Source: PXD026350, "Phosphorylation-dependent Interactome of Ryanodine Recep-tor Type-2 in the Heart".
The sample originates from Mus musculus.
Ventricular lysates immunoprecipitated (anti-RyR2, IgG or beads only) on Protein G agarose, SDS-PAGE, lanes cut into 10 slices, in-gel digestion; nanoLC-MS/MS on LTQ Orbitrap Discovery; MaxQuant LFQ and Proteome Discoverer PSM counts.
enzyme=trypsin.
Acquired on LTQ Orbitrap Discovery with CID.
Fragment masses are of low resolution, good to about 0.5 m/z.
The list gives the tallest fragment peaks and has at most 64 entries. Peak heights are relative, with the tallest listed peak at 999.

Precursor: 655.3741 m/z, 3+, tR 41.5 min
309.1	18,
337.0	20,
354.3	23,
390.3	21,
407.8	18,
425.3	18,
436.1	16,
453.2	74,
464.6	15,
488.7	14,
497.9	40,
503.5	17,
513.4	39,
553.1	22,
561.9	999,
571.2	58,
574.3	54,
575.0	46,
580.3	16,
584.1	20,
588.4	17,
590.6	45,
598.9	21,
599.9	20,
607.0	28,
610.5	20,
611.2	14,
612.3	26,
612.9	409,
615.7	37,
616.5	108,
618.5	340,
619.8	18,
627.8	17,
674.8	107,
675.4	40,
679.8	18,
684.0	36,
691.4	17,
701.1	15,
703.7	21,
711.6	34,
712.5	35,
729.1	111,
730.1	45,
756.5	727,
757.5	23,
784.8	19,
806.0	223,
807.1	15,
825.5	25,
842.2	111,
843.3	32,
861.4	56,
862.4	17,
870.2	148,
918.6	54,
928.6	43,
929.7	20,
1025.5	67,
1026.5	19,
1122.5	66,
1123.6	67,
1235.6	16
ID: [Carbamidomethyl]-APQVYILPPPAEQLSRK
Conf.: leaning, 75%
Identified fragments:
309.1	18 (n/a),
337.0	20 (n/a),
354.3	23 (b3+),
390.3	21 (y3+),
407.8	18 (n/a),
425.3	18 (n/a),
436.1	16 (n/a),
453.2	74 (b4+),
464.6	15 (n/a),
488.7	14 (n/a),
497.9	40 (n/a),
503.5	17 (n/a),
513.4	39 (y9++),
553.1	22 (n/a),
561.9	999 (y10++),
571.2	58 (n/a),
574.3	54 (n/a),
575.0	46 (n/a),
580.3	16 (n/a),
584.1	20 (n/a),
588.4	17 (n/a),
590.6	45 (n/a),
598.9	21 (n/a),
599.9	20 (n/a),
607.0	28 (n/a),
610.5	20 (n/a),
611.2	14 (n/a),
612.3	26 (n/a),
612.9	409 (y16+++),
615.7	37 (n/a),
616.5	108 (b5+),
618.5	340 (y11++),
619.8	18 (n/a),
627.8	17 (n/a),
674.8	107 (y12++),
675.4	40 (n/a),
679.8	18 (n/a),
684.0	36 (n/a),
691.4	17 (n/a),
701.1	15 (n/a),
703.7	21 (n/a),
711.6	34 (n/a),
712.5	35 (n/a),
729.1	111 (b6+),
730.1	45 (b6+ isotope),
756.5	727 (y13++),
757.5	23 (n/a),
784.8	19 (n/a),
806.0	223 (y14++),
807.1	15 (n/a),
825.5	25 (b7-NH3+),
842.2	111 (b7+),
843.3	32 (b7+ isotope),
861.4	56 (n/a),
862.4	17 (n/a),
870.2	148 (y15++),
918.6	54 (y16++),
928.6	43 (y8+),
929.7	20 (y8+ isotope),
1025.5	67 (y9+),
1026.5	19 (y9+ isotope),
1122.5	66 (y10+),
1123.6	67 (n/a),
1235.6	16 (n/a)